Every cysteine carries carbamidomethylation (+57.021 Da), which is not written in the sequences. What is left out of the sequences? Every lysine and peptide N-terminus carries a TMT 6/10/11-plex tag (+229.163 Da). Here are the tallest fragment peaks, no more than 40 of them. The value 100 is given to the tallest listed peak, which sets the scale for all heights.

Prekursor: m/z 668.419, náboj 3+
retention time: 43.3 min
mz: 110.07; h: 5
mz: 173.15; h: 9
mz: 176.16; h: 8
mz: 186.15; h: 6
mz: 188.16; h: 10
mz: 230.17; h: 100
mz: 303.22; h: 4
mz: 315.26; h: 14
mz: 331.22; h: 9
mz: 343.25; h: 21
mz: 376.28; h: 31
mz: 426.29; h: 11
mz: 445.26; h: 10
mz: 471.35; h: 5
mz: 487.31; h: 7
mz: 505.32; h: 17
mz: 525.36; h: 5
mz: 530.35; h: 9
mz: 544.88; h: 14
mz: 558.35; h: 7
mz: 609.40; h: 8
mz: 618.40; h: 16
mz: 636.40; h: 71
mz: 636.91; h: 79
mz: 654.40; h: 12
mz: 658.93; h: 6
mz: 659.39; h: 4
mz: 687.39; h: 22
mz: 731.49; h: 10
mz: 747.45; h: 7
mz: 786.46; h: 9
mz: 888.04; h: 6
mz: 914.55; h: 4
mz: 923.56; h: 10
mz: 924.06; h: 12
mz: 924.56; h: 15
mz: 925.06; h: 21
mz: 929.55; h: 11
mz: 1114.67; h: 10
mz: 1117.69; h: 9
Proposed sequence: TNLEVEKLLEK
Certainty: almost certain, 99%
Not ruled out: none
Theoretical neutral mass: 2002.2283 Da; Precursor neutral mass: 2002.235 Da
Peak identities:
m/z 230.17: tag ion
m/z 303.22: a1
m/z 331.22: b1
m/z 376.28: y1
m/z 445.26: b2
m/z 487.31: y2-H2O
m/z 505.32: y2
m/z 530.35: a3
m/z 544.88: y5^2
m/z 558.35: b3
m/z 609.40: y6^2
m/z 618.40: y3
m/z 658.93: y7^2
m/z 687.39: b4
m/z 731.49: y4
m/z 786.46: b5

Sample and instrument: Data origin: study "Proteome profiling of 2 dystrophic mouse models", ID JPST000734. Taxonomy: Mus musculus. Conditions of this sample: strain: C57BL/6 background; material: tibialis anterior muscle; health: mixed: healthy and Duchenne muscular dystrophy models; time: 80 weeks of age; multiplexed genotypes: wild type, mdx, mdx52 (3 mice each); fraction: IEF fraction 61. Digestion: trypsin. Instrument and fragmentation method: Q Exactive, HCD.